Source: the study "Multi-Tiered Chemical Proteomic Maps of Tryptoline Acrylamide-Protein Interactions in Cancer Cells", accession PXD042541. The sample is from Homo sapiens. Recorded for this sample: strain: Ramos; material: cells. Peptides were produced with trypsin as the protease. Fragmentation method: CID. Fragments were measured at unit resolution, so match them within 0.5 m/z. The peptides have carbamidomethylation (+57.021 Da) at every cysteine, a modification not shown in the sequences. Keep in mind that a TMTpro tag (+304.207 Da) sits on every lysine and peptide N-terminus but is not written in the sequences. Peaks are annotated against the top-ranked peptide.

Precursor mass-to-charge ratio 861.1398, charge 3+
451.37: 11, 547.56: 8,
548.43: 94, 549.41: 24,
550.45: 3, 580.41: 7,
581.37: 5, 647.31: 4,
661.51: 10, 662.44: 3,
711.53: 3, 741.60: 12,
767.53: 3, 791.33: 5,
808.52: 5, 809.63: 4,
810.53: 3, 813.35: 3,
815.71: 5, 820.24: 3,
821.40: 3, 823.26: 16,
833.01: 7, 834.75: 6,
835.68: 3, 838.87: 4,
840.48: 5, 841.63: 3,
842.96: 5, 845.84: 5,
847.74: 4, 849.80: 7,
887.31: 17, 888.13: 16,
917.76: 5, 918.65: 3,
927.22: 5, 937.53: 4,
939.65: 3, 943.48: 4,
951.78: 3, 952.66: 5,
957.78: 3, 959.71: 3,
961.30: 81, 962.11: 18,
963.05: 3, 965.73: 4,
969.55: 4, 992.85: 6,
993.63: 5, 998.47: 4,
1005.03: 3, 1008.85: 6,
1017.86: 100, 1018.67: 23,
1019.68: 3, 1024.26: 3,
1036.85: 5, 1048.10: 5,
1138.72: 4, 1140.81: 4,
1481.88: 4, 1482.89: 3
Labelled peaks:
mz,ion
451.37,y1
548.43,y2
661.51,y3
808.52,y4
937.53,y5
815.71,y11 2+
952.66,b7
1138.72,b9
1481.88,b12
741.60,b12 2+
823.26,b13 2+
887.31,b14 2+
961.30,b15 2+
1017.86,b16 2+
549.41,y2 13C
662.44,y3 13C
1482.89,b12 13C
Hits: {"SSVSSLSSVDEVYEFIPK": "fairly confident, 90%"}
Mods: only the fixed ones | Elemental formula: C104[13C]14H187N21[15N]4O38 | Theoretical neutral mass: 2580.3820 Da | Mass error: +6.0 ppm | Intensity explained: 62% | Backbone bonds with an ion: 8 of 17 | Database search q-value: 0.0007 | Order not shown by the fragments: S1-S7, S8-V9, D10-V12